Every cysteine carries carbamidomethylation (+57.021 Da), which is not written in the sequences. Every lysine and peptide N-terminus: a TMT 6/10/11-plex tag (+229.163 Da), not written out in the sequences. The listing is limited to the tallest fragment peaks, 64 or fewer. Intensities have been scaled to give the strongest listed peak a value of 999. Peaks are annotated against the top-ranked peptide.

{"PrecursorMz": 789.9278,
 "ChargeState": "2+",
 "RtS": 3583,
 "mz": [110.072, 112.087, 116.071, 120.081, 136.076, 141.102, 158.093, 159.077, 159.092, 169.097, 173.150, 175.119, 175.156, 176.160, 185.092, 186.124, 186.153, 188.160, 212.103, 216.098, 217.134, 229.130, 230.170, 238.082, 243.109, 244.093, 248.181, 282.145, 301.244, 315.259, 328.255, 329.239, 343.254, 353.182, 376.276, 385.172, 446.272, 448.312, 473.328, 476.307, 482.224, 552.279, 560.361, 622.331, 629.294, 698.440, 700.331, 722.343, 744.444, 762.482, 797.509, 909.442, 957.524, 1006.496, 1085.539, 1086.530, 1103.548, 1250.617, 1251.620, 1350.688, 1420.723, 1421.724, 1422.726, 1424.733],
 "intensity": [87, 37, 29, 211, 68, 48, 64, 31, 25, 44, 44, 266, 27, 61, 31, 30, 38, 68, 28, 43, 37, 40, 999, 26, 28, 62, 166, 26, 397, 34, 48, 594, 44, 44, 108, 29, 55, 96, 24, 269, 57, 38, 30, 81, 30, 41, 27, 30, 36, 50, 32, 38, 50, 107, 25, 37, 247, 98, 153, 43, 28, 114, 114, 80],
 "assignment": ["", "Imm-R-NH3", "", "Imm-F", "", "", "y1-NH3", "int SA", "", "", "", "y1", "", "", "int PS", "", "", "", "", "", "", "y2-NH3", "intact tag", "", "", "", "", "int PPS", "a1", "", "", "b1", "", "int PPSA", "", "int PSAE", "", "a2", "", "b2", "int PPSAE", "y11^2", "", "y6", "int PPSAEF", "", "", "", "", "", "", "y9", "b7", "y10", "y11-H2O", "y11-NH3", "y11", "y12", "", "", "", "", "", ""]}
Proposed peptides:
#1 VFPPSAEFASAAR: near certain, 99%
Mods: only the fixed ones
Chemical formula: C70[13C]4H112N17[15N]O20
Precursor error: +0.4 ppm
Intensity explained: 66%
Backbone bonds with an ion: 6 of 12
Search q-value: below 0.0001
Source protein: Acetyl-coenzyme A synthetase (acsA, Q31NI7)
Protein's organism: Synechococcus elongatus
Residues the ladder does not order: S5-E7, F8-A12

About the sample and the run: The origin of the sample is Synechococcus elongatus PCC 7942 = FACHB-805. For digestion, trypsin was used. Data were collected on Q Exactive HF.